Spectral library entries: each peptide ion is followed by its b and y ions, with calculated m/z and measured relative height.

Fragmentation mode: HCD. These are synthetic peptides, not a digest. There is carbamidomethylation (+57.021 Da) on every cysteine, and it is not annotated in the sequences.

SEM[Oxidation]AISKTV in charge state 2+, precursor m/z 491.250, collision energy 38
118.086 26 [y1]
217.082 100 [b2]
219.134 58 [y2]
274.176 2 [y5(2+)]
347.229 44 [y3]
364.117 63 [b3]
434.261 74 [y4]
435.154 45 [b4]
547.345 21 [y5]
548.238 4 [b5]
618.382 29 [y6]
635.271 2 [b6]
765.417 13 [y7]
864.413 2 [b8]

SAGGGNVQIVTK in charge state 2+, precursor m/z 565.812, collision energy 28
147.113 13 [y1]
159.076 46 [b2]
216.098 10 [b3]
248.160 32 [y2]
273.119 5 [b4]
330.141 1 [b5]
347.229 24 [y3]
401.245 1 [y7(2+)]
444.184 3 [b6]
458.267 2 [y9(2+)]
460.313 16 [y4]
486.777 8 [y10(2+)]
522.296 6 [y11(2+)]
543.252 4 [b7]
588.372 35 [y5]
671.311 3 [b8]
687.440 21 [y6]
784.395 2 [b9]
801.483 10 [y7]
858.504 17 [y8]
883.463 2 [b10]
915.526 23 [y9]
972.547 100 [y10]
1043.584 2 [y11]

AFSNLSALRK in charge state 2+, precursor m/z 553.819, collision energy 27
147.113 9 [y1]
219.113 47 [b2]
303.214 6 [y2]
306.145 17 [b3]
344.229 2 [y6(2+)]
401.251 16 [y7(2+)]
416.298 8 [y3]
420.188 12 [b4]
444.767 82 [y8(2+)]
480.767 5 [b9(2+)]
487.335 19 [y4]
518.301 50 [y9(2+)]
533.272 14 [b5]
574.367 100 [y5]
620.304 2 [b6]
687.451 54 [y6]
801.494 33 [y7]
888.526 84 [y8]
960.526 8 [b9]

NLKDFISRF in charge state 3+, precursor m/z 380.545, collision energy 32
166.086 3 [y1]
228.134 2 [b2]
409.219 100 [y3]
456.751 2 [y7(2+)]
471.256 7 [b4]
522.303 15 [y4]
618.325 8 [b5]
669.372 9 [y5]
784.399 12 [y6]
912.494 1 [y7]

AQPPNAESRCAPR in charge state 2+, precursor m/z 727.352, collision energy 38
175.119 9 [y1]
200.103 19 [b2]
272.172 5 [y2]
343.209 2 [y3]
373.690 6 [y6(2+)]
473.730 2 [y8(2+)]
503.239 4 [y4]
530.751 1 [y9(2+)]
579.278 10 [y10(2+)]
627.804 100 [y11(2+)]
746.373 2 [y6]
1157.548 5 [y10]
1254.601 11 [y11]

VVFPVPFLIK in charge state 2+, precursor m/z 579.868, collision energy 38
147.113 13 [y1]
199.144 46 [b2]
260.197 9 [y2]
373.281 9 [y3]
407.265 11 [y7(2+)]
530.334 6 [y9(2+)]
617.402 100 [y5]
716.471 12 [y6]
813.523 25 [y7]
960.592 7 [y8]

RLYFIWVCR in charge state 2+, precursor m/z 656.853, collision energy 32
175.119 100 [y1]
433.256 14 [b3]
522.260 35 [y7(2+)]
580.324 19 [b4]
620.297 32 [y4]
693.408 56 [b5]
733.381 19 [y5]
879.488 52 [b6]
978.556 42 [b7]
1043.513 64 [y7]
1138.587 34 [b8]
1156.597 65 [y8]

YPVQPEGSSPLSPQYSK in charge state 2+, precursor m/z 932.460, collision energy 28
147.113 2 [y1]
234.145 8 [y2]
261.123 18 [b2]
360.192 17 [b3]
397.208 11 [y3]
460.248 11 [y8(2+)]
488.250 71 [b4]
525.267 1 [y4]
585.303 1 [b5]
622.320 43 [y5]
688.838 20 [y13(2+)]
709.352 15 [y6]
714.346 6 [b6]
752.868 9 [y14(2+)]
771.367 2 [b7]
802.402 3 [y15(2+)]
822.436 1 [y7]
850.928 21 [y16(2+)]
858.399 3 [b8]
919.488 22 [y8]
945.431 7 [b9]
1006.520 8 [y9]
1093.552 4 [y10]
1150.574 11 [y11]
1155.568 7 [b11]
1242.600 16 [b12]
1279.616 4 [y12]
1376.669 100 [y13]
1467.711 3 [b14]
1504.728 7 [y14]
1603.796 4 [y15]
1630.775 1 [b15]

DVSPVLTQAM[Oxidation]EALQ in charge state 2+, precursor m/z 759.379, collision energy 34
147.076 100 [y1]
215.103 21 [b2]
260.160 33 [y2]
302.135 14 [b3]
331.198 2 [y3]
399.187 11 [b4]
460.240 2 [y4]
498.256 9 [b5]
607.276 2 [y5]
611.340 8 [b6]
678.313 2 [y6]
712.388 3 [b7]
806.371 2 [y7]
840.446 2 [b8]
907.419 1 [y8]
911.483 3 [b9]
1058.519 2 [b10]
1187.561 1 [b11]
1216.624 1 [y11]
1258.598 2 [b12]

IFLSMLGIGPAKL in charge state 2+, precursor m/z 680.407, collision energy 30
132.102 3 [y1]
260.197 13 [y2]
261.160 100 [b2]
331.234 2 [y3]
374.244 11 [b3]
428.287 18 [y4]
485.308 47 [y5]
550.331 2 [y11(2+)]
592.316 8 [b5]
598.392 9 [y6]
614.860 1 [b12(2+)]
655.414 47 [y7]
705.400 3 [b6]
762.422 5 [b7]
768.498 30 [y8]
875.506 2 [b8]
899.538 24 [y9]
986.570 79 [y10]
1099.654 85 [y11]
1246.723 18 [y12]